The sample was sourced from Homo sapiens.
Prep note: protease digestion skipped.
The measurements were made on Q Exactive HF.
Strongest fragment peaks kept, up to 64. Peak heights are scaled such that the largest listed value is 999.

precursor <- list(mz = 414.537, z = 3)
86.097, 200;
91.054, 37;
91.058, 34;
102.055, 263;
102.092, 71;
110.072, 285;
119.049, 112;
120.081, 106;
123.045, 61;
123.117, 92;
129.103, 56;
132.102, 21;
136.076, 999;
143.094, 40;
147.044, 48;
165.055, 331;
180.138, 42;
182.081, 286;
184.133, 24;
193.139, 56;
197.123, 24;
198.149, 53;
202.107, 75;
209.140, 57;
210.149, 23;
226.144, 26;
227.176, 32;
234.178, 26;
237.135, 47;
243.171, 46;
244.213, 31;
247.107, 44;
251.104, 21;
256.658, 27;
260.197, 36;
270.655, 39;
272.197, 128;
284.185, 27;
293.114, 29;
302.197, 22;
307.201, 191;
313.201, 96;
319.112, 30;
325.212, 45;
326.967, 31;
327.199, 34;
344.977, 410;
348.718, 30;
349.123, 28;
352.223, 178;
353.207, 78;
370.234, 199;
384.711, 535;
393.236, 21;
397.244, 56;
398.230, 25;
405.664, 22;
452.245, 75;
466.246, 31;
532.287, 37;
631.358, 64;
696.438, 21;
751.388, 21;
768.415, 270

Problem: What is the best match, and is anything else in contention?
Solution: HVRFIDYEY, 0.99

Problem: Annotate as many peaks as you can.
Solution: 136.076 [immonium Y], 384.711 [b6++], 182.081 [y1], 110.072 [immonium H], 768.415 [b6], 102.055 [immonium E], 86.097 [immonium L/I], 120.081 [immonium F], 209.140 [a2], 237.135 [b2], 270.655 [b4++], 532.287 [int RFID], 327.199 [b5++], 466.246 [b7++], 293.114 [y2-H2O], 197.123 [b3++], 393.236 [b3], 751.388 [b6-NH3]